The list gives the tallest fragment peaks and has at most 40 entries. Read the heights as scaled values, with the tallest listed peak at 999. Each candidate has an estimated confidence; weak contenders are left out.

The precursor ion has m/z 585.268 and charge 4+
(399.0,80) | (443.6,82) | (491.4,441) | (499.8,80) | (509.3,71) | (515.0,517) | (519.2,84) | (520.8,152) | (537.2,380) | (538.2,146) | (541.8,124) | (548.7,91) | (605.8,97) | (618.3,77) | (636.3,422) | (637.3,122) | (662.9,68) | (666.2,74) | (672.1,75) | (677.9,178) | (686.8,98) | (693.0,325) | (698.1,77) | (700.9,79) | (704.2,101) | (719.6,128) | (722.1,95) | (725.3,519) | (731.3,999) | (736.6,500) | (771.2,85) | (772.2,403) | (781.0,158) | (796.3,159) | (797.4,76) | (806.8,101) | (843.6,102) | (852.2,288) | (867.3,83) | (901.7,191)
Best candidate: FDNFAKGTKSM(+15.99)LDAC(+57.02)VKTC(+57.02)E
Match confidence: confident, 99%
Modified residues: oxidation on M11, carbamidomethylation on C15 and carbamidomethylation on C19; Bonds covered: 8 of 19; Protein: Phosphoglycerate kinase (pgk1, O60101); Protein positions: 342-361; Measured neutral mass: 2337.043 Da
Marked peaks: y_4 537.2, y_5 636.3, y_6 796.3, y_7 867.3, y_16^3 605.8, y_18^3 693.0, b_10^2 548.7, b_13^2 736.6, b_13^3 491.4, b_14^2 772.2, b_14^3 515.0, b_15^2 852.2, b_16^2 901.7, b_18^3 677.9, y_4-18 519.2, y_5-18 618.3, y_19^3 or b_19^3 731.3, y_4 isotope 538.2, y_5 isotope 637.3, y_6 isotope 797.4

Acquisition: The biological source of the sample is Schizosaccharomyces pombe OY26. Recorded for this sample: strain: oy26; material: whole cell lysate; extract: in-gel digest with GluC. The proteins underwent Glu-C digestion. Fragmentation by CID; spectra measured on LTQ Orbitrap Elite. Fragment tolerance: 0.5 m/z.